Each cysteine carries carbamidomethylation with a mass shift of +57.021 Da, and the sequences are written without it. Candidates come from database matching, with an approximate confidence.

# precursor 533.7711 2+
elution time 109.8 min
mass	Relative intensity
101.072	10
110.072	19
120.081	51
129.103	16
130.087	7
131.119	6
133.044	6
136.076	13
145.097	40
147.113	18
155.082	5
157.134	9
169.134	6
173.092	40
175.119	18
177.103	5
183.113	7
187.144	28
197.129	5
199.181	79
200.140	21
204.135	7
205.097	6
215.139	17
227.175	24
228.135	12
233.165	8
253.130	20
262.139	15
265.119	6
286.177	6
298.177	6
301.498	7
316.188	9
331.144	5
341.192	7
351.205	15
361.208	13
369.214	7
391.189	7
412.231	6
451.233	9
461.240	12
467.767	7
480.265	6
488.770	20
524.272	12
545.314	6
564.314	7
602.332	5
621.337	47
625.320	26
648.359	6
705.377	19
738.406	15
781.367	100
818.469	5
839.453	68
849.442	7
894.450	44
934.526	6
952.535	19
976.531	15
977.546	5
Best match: TAICGLFER [0.99]
Monoisotopic mass: 1065.5277 Da | Explained intensity: 36% | Backbone bonds with an ion: 6 of 8 | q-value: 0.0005
Matched peaks: y1 = 175.119 | y3 = 451.233 | y4 = 564.314 | y5 = 621.337 | y6 = 781.367 | y6^2+ = 391.189 | y7 = 894.450 | b2 = 173.092 | b3 = 286.177 | b2-H2O = 155.082 | a2 = 145.097 | internal-ICG = 331.144 | Imm-F = 120.081 | Imm-C(cam) = 133.044

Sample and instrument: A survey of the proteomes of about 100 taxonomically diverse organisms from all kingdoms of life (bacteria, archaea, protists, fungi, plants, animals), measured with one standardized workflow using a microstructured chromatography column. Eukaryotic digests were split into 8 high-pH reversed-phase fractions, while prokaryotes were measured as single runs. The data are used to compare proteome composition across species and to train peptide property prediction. The sample: organism: Gallus gallus; fraction: high-pH fraction 7. Cleavage enzyme: trypsin. Data were collected with HCD fragmentation on Q Exactive.